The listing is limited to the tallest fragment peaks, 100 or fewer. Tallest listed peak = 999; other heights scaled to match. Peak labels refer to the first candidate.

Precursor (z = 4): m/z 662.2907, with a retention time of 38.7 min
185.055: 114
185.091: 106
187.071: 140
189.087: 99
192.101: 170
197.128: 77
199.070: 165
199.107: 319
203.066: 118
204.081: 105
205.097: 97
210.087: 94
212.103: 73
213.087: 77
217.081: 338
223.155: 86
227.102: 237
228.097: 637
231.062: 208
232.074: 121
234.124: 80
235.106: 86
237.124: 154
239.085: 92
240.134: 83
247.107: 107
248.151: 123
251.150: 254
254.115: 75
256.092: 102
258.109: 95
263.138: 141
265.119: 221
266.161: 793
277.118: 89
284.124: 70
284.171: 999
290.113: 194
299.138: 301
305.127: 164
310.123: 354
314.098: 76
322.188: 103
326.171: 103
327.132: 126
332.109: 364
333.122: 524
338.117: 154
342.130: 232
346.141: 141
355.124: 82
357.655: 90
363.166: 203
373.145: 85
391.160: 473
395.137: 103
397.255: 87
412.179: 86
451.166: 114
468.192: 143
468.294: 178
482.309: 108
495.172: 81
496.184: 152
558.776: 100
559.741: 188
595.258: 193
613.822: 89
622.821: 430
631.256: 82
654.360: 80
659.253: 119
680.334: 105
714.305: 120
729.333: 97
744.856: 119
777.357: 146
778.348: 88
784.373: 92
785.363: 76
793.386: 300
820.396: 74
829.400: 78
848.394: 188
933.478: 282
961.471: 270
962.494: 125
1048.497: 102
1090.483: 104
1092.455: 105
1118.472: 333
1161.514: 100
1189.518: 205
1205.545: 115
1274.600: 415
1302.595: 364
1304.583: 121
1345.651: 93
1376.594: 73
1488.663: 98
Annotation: 284.171 [y2], 397.255 [y3], 468.294 [y4], 654.360 [y6], 622.821 [y11++], 680.334 [y12++], 744.856 [y13++], 793.386 [y14++], 333.122 [b3], 496.184 [b4], 659.253 [b5], 266.161 [y2-H2O], 613.822 [y11-H2O++], 784.373 [y14-H2O++], 305.127 [a3], 468.192 [a4], 631.256 [a5], 258.109 [int. AGE], 284.124 [int. DAP], 314.098 [int. TDD-H2O], 322.188 [int. ALH], 332.109 [int. TDD], 342.130 [int. PED], 391.160 [int. DFAG], 395.137 [int. GC(pam)Y], 495.172 [int. YTDD], 714.305 [int. PEDTRD]
Potential peptides:
1. TGC(pam)YYTDDAPEDTRDFAGEALHK [medium, 65%]
2. another sequence or form [very low, 35%]
Neutral mass: 2645.134 Da

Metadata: The peptides result from digestion with trypsin. MS2 fragmentation method: HCD.